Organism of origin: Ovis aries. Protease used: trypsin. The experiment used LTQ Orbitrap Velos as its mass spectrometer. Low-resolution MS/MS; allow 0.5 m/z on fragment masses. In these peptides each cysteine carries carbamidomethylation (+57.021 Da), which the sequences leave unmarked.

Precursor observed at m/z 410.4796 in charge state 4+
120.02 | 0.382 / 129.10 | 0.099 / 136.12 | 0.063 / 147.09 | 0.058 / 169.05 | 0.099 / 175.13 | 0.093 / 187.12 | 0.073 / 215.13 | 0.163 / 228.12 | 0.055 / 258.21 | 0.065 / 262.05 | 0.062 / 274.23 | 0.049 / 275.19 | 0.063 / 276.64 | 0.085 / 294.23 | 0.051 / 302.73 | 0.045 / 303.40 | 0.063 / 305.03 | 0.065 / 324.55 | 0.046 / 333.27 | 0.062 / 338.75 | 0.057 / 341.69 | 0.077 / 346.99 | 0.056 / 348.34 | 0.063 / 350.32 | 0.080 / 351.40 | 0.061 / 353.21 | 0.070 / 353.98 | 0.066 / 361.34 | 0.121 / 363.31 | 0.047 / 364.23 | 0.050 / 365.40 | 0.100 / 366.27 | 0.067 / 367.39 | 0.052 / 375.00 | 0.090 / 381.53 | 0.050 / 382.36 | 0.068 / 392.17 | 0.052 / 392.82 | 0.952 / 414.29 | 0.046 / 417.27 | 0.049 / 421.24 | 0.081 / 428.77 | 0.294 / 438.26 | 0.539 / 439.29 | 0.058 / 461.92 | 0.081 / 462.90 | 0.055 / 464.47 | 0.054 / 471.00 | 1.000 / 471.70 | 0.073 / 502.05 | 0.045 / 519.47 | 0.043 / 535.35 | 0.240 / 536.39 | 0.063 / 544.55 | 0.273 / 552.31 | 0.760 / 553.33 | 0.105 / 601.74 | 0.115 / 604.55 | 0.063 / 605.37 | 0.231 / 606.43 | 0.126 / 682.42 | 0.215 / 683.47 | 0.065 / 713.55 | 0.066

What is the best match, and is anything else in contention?
INKLRDSLFNYQK [very strong]

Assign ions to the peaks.
147.09 is y1; 275.19 is y2; 438.26 is y3; 552.31 is y4; 428.77 is y10+++; 228.12 is b2; 471.00 is b8++; 544.55 is b9++; 601.74 is b10++; 129.10 is y1-H2O; 421.24 is y3-NH3; 461.92 is b8-H2O++; 276.64 is y4++ or b7+++; 535.35 is b9-H2O++ or y4-NH3; 120.02 is immonium F; 136.12 is immonium Y; 439.29 is y3 13C; 553.33 is y4 13C

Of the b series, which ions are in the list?
b2, b8, b9 and b10.

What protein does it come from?
Fibrinogen alpha chain (JEQ12_007053, A0A835ZZ97), residues 114 to 126; it is shared, with other genes numbering 1.

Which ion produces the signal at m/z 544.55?
The peak at m/z 544.55 is the ion b9++, which here means the first 9 residues (INKLRDSLF), charge 2+.

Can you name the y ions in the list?
y1, y2, y3, y4 and y10.